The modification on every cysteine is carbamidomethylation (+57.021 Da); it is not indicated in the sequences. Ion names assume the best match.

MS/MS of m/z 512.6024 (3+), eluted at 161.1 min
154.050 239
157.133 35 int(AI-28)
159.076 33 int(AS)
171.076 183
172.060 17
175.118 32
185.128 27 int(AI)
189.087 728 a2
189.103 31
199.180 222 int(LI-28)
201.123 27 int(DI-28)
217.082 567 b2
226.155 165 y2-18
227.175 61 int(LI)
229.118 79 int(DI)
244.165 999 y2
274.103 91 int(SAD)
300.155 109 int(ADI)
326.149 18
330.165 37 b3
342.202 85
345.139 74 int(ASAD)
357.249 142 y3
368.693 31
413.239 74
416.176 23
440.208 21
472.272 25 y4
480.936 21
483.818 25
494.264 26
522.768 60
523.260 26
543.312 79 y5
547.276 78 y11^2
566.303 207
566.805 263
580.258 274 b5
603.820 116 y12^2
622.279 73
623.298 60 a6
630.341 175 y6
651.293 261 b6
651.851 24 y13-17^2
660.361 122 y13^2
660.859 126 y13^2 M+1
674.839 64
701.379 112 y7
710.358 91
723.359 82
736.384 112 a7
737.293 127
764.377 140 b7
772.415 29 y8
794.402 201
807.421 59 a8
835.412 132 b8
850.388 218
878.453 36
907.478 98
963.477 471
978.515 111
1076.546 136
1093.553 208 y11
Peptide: SELIDAIAASADIPK with a sodium ion in place of a proton (+21.982 Da); the site is not settled
Confidence: strong
From protein: DNA-binding protein HU-beta (hupB, P05384); Location: 4-18

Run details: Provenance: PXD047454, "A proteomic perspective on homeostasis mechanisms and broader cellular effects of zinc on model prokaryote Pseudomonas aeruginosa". The specimen is from Pseudomonas aeruginosa PAO1. Protein digestion was performed with trypsin. Instrument: Q Exactive.